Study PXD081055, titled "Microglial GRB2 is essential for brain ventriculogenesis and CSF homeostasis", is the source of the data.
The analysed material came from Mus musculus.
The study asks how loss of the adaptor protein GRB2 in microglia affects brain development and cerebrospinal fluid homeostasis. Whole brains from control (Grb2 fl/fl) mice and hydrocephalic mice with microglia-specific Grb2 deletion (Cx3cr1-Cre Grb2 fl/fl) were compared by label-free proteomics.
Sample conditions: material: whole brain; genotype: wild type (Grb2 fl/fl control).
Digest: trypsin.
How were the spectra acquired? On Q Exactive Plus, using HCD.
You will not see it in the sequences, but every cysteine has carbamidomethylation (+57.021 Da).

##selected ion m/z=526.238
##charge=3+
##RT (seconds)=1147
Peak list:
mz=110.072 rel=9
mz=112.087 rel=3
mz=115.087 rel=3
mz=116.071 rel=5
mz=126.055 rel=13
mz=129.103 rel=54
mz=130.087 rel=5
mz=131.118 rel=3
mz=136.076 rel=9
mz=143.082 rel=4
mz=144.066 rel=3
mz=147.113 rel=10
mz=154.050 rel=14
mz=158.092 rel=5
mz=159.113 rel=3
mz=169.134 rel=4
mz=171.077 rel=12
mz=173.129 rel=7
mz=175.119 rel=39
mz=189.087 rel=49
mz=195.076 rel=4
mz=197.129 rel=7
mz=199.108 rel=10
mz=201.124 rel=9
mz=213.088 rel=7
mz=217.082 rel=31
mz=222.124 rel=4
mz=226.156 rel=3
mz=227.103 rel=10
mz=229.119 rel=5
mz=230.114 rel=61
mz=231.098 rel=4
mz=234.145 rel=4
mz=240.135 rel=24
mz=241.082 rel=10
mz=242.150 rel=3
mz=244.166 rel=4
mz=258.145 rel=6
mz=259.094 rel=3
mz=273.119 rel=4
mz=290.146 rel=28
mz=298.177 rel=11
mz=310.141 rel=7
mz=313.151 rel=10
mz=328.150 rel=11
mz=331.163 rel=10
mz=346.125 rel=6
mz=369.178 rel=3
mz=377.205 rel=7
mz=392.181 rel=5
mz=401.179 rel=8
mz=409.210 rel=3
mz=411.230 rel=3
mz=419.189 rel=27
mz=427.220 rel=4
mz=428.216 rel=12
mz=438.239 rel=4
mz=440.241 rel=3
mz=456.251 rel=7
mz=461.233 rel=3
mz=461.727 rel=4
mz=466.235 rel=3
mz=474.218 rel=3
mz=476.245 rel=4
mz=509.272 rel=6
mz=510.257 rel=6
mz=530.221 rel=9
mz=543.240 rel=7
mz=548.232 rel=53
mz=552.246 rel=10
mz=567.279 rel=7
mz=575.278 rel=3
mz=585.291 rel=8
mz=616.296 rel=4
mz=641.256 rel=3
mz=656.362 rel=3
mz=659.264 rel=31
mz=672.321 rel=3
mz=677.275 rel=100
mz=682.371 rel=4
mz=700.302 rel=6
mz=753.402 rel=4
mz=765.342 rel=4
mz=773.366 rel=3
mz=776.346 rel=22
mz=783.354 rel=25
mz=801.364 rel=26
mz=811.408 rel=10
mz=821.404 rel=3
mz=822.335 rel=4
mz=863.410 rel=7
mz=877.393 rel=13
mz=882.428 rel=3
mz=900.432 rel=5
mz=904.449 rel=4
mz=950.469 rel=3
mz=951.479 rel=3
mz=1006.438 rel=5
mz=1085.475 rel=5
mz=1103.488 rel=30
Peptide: SEEKPETVEEEDR 0.99
Calculated mass: 1575.6900 Da | Matched intensity: 62% | Taxon: Mus musculus | Observed mass: 1575.692 Da | Stretches of unproven order: S1-E2
Peak assignments: 112.09 is imm(R-NH3); 158.09 is y1-NH3; 173.13 is internal TV-CO; 175.12 is y1; 189.09 is a2; 199.11 is internal PE-CO; 201.12 is internal TV; 213.09 is internal ET-H2O; 217.08 is b2; 226.16 is internal KP; 227.10 is internal PE; 229.12 is internal VE; 231.10 is internal ET; 240.14 is internal EK-H2O; 241.08 is internal EE-H2O; 258.15 is internal EK; 259.09 is internal EE; 273.12 is y2-NH3; 290.15 is y2; 310.14 is internal PET-H2O; 328.15 is internal PET; 346.13 is b3; 392.18 is b7-H2O++; 401.18 is y3-H2O; 419.19 is y3; 427.22 is internal PETV; 474.22 is b4; 530.22 is y4-H2O; 543.24 is y9-H2O++; 548.23 is y4; 552.25 is y9++; 616.30 is y10++; 659.26 is y5-H2O; 677.28 is y5; 773.37 is a7; 776.35 is y6; 783.35 is b7-H2O; 801.36 is b7; 877.39 is y7; 882.43 is b8-H2O; 900.43 is b8; 1006.44 is y8; 1085.48 is y9-H2O; 1103.49 is y9